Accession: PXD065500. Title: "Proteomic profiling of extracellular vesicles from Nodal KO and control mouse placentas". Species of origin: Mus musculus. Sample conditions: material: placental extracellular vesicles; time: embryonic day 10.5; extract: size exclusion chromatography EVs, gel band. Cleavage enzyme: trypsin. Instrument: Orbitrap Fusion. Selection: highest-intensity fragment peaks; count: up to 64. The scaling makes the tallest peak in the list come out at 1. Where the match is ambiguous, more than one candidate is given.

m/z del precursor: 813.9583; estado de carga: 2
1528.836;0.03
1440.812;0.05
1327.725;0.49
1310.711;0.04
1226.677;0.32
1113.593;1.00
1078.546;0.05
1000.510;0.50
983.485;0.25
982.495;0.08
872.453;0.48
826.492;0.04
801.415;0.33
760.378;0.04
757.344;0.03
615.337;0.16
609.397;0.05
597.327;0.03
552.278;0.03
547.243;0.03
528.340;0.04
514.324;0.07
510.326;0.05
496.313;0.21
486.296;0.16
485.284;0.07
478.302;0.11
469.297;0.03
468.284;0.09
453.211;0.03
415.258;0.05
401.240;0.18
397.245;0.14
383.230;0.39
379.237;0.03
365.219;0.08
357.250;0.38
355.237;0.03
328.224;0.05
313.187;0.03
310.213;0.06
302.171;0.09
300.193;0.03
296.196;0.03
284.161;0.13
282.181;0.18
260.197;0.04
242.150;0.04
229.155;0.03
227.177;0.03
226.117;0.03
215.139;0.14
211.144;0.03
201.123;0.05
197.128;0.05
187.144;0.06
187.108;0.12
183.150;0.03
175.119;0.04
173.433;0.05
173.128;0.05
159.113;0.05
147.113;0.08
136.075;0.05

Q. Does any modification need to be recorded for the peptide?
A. Modifications to report: none.

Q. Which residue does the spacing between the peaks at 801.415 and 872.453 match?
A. Spacing 71.038 -> alanine (A), residue mass 71.037.

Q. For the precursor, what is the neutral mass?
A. 1625.902 Da. Working: subtract the proton mass 1.00728 from the m/z, then multiply by 2.

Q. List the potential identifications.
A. VSITILQAWEEPLK (confidence 99%)

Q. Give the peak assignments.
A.
y1	147.113
a2	159.113
int(SI-CO)	173.128
int(PL-CO)	183.150
b2	187.108
int(IT-CO)	187.144
int(IT-H2O)	197.128
int(SI)	201.123
int(PL)	211.144
int(IT)	215.139
int(IL)	227.177
int(LQ)	242.150
y2	260.197
b3-H2O	282.181
int(SIT-H2O)	284.161
b3	300.193
int(SIT)	302.171
int(ITI-H2O)	310.213
int(LQA)	313.187
int(ITI)	328.224
int(ILQ)	355.237
y3	357.250
b4-H2O	383.230
b4	401.240
int(SITI)	415.258
y4-H2O	468.284
y4	486.296
b5-H2O	496.313
b5	514.324
y5-H2O	597.327
b6-H2O	609.397
y5	615.337
y6	801.415
y7	872.453
y8-H2O	982.495
y8-NH3	983.485
y8	1000.510
y9	1113.593
y10	1226.677
y11-NH3	1310.711
y11	1327.725
y12	1440.812

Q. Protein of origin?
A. Prolactin-3B1 (Prl3b1, P09586), residues 107 to 120.

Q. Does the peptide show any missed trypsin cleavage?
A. Zero.